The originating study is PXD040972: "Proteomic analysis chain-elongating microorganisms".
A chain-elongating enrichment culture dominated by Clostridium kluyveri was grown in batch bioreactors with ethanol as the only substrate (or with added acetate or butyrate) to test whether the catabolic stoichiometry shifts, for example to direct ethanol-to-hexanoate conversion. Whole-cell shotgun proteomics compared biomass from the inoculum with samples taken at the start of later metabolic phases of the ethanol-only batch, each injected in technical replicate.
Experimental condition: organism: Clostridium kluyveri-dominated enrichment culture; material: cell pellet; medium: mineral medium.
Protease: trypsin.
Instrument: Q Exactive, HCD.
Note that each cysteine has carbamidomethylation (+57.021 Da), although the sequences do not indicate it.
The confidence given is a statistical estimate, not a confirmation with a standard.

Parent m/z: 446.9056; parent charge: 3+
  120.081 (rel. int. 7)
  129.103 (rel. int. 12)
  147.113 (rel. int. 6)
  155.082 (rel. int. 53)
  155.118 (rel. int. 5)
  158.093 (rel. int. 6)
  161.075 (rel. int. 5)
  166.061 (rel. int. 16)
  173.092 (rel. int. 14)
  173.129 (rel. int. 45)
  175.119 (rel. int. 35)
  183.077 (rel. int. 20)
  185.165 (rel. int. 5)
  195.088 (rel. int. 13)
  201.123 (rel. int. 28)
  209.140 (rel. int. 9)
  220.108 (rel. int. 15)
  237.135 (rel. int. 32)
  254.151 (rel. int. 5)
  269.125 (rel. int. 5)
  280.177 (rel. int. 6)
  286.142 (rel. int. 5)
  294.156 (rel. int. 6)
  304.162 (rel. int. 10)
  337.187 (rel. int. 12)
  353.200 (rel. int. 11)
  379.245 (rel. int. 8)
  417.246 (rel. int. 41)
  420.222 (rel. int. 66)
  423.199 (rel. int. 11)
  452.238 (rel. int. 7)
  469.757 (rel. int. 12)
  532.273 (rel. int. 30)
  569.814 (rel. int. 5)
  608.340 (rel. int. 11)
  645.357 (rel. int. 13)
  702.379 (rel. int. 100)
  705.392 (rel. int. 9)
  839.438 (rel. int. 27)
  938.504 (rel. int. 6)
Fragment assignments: no ion series assigned
Sequence: unidentified
Precursor neutral mass: 1337.695 Da